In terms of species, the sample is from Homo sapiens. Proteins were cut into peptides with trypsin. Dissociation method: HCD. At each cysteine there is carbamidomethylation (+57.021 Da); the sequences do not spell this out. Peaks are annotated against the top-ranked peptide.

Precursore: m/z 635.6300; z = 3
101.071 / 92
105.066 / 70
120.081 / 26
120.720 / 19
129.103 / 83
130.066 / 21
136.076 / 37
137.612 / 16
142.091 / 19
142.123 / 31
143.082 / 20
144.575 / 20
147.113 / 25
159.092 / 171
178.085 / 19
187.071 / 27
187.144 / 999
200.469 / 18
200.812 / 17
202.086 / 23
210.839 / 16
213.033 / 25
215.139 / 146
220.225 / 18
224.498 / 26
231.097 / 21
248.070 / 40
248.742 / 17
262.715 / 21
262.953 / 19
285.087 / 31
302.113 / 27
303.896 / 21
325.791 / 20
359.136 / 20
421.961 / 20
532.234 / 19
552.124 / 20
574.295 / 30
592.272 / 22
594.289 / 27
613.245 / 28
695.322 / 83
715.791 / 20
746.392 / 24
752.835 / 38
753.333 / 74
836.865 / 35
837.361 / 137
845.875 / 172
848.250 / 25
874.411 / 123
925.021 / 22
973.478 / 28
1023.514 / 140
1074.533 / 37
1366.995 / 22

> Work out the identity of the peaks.
* 147.11 = y1+
* 874.41 = y6+
* 973.48 = y7+
* 1074.53 = y8+
* 695.32 = y11++
* 752.84 = y12++
* 845.88 = y13++
* 215.14 = b2+
* 129.10 = y1-H2O+
* 130.07 = y2-NH3++
* 836.87 = y13-H2O++
* 837.36 = y13-NH3++
* 187.14 = a2+
* 187.07 = GE internal
* 231.10 = ET internal
* 302.11 = WD internal
* 359.14 = WDG internal
* 120.08 = immonium F
* 136.08 = immonium Y
* 159.09 = immonium W

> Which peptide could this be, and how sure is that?
TIWDGEETVYCFKEK (confident)